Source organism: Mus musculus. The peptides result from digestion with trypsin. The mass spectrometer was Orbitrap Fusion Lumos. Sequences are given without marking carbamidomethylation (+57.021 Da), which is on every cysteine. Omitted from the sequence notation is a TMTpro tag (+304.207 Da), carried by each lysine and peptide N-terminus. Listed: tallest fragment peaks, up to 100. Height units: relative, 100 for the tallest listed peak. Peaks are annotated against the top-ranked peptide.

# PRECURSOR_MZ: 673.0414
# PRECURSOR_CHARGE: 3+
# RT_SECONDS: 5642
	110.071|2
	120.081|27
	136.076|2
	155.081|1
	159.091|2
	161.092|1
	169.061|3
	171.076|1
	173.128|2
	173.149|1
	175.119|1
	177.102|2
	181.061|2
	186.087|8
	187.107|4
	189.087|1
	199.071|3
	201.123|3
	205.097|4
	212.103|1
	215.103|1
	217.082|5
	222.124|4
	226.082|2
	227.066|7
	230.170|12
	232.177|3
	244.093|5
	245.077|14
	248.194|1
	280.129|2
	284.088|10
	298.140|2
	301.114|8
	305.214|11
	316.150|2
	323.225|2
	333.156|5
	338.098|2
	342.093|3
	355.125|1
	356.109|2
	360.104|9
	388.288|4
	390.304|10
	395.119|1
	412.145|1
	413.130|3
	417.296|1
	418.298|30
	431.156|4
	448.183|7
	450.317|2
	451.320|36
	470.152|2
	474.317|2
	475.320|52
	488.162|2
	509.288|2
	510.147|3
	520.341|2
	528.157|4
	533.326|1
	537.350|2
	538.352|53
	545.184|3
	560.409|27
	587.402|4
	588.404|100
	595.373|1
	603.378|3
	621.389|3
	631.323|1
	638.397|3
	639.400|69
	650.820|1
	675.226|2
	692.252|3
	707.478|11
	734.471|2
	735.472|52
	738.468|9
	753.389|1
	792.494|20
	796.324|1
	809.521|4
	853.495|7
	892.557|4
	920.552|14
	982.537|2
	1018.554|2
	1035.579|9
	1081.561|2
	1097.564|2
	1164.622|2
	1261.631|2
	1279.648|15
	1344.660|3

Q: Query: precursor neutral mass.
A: Applying (m/z − 1.00728) × 3 yields 2016.102 Da.

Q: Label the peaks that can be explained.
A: 451.320 [y1]; 538.352 [y2]; 639.400 [y3]; 738.468 [y4]; 853.495 [y5]; 982.537 [y6]; 1097.564 [y7]; 418.298 [b1]; 475.320 [b2]; 588.404 [b3]; 735.472 [b4]; 792.494 [b5]; 920.552 [b6]; 1035.579 [b7]; 1164.622 [b8]; 1279.648 [b9]; 520.341 [y2-H2O]; 621.389 [y3-H2O]; 1018.554 [b7-NH3]; 1261.631 [b9-H2O]; 390.304 [a1]; 560.409 [a3]; 707.478 [a4]; 892.557 [a6]; 161.092 [internal TS-CO]; 171.076 [internal TS-H2O]; 173.128 [internal VT-CO]; 177.102 [internal FG-CO]; 186.087 [internal GQ]; 187.107 [internal DV-CO]; 189.087 [internal TS]; 201.123 [internal VT]; 205.097 [internal FG]; 215.103 [internal DV]; 217.082 [internal DE-CO]; 227.066 [internal DE-H2O]; 244.093 [internal QD]; 245.077 [internal DE]; 298.140 [internal DVT-H2O]; 301.114 [internal GQD]; 316.150 [internal DVT]; 333.156 [internal FGQ]; 342.093 [internal DED-H2O]; 360.104 [internal DED]; 448.183 [internal FGQD]; 488.162 [internal QDED]; 120.081 [immonium F]; 305.214 [cleaved tag]

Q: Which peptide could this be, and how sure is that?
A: IGIFGQDEDVTSK
Match probability: 0.99

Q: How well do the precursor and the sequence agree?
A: Expected m/z 673.0414; deviation 0.0 ppm.

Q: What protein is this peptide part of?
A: Sarcoplasmic/endoplasmic reticulum calcium ATPase 2 (Atp2a2, O55143), residues 638 to 650.

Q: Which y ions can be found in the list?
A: y1, y2, y3, y4, y5, y6 and y7.